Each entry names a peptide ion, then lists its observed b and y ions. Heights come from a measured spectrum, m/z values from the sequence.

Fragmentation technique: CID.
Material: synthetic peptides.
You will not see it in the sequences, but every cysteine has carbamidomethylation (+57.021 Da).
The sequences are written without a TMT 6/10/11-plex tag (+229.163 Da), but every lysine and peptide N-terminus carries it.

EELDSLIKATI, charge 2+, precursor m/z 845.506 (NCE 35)
359.213	10	b1
487.826	1	y7^2
488.255	22	b2
601.339	12	b3
601.882	2	y9^2
661.445	25	y4
693.916	100	b8^2
716.366	90	b4
729.434	84	b9^2
774.529	16	y5
779.958	68	b10^2
803.398	11	b5
887.613	6	y6
916.482	16	b6
974.645	76	y7
1029.567	21	b7
1089.672	16	y8
1202.756	16	y9
1331.798	10	y10

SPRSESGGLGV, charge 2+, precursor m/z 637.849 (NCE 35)
288.192	3	y3
317.202	18	b1
393.719	40	b5^2
402.235	3	y5
414.255	2	b2
431.225	2	y9^2
437.235	9	b6^2
465.746	8	b7^2
489.267	2	y6
494.256	36	b8^2
550.799	86	b9^2
570.356	14	b3
579.309	100	b10^2
618.309	1	y7
657.388	2	b4
705.341	1	y8
786.431	6	b5
861.442	3	y9
873.463	2	b6
930.484	4	b7
958.495	38	y10
987.506	12	b8
1100.590	12	b9
1157.611	4	b10

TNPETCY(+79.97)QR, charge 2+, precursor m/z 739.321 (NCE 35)
303.178	7	y2
331.218	16	b1
353.623	1	y4^2
404.146	1	y5^2
445.261	70	b2
468.668	1	y6^2
517.194	3	y7^2
542.314	4	b3
546.207	5	y3
574.216	5	y8^2
671.356	55	b4
706.238	72	y4
772.404	13	b5
807.286	46	y5
932.435	13	b6
936.328	3	y6
1033.381	100	y7
1147.424	22	y8
1175.464	7	b7
1303.523	18	b8

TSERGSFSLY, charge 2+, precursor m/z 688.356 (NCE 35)
295.165	6	y2
331.218	7	b1
380.711	4	b5^2
382.197	1	y3
415.214	1	y7^2
418.250	5	b2
424.227	6	b6^2
479.735	1	y8^2
497.761	15	b7^2
523.251	11	y9^2
529.266	3	y4
541.277	100	b8^2
547.292	27	b3
597.819	75	b9^2
673.319	13	y6
703.394	7	b4
760.415	1	b5
829.420	28	y7
847.447	2	b6
958.463	4	y8
994.516	6	b7
1045.495	20	y9
1081.548	15	b8
1194.632	6	b9

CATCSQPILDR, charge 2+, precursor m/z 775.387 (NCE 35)
290.146	4	y2
307.187	1	y5^2
390.201	35	b1
403.230	7	y3
414.732	2	y7^2
461.238	19	b2
516.314	3	y4
545.271	1	y9^2
562.286	19	b3
613.367	47	y5
722.316	20	b4
741.425	15	y6
809.348	14	b5
828.457	17	y7
937.407	100	b6
988.488	23	y8
1034.460	3	b7
1089.536	35	y9
1147.544	28	b8
1160.573	42	y10
1260.628	11	b9
1375.655	88	b10